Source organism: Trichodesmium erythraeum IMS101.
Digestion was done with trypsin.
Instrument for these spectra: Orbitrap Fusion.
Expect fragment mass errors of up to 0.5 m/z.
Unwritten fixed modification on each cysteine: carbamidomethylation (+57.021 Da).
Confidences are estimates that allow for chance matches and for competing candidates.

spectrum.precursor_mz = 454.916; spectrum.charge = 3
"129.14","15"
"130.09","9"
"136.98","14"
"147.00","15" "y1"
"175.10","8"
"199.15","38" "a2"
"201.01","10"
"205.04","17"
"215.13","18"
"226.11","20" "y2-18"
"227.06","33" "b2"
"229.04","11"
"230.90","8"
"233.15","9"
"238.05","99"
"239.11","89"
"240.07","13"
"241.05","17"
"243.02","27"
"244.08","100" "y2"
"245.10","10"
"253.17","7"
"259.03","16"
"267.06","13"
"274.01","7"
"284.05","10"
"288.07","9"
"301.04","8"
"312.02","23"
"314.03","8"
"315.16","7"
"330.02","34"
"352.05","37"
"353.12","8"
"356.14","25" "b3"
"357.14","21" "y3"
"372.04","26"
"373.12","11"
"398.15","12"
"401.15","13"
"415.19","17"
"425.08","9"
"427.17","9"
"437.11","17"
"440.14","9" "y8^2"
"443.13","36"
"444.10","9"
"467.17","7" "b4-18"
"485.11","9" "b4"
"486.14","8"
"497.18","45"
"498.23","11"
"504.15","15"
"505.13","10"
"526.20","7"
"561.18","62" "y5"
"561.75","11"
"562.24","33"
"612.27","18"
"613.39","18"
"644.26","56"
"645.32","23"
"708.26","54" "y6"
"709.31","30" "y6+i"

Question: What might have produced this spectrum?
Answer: IIEEAVFGM(+15.99)LPK
Estimated probability: 99%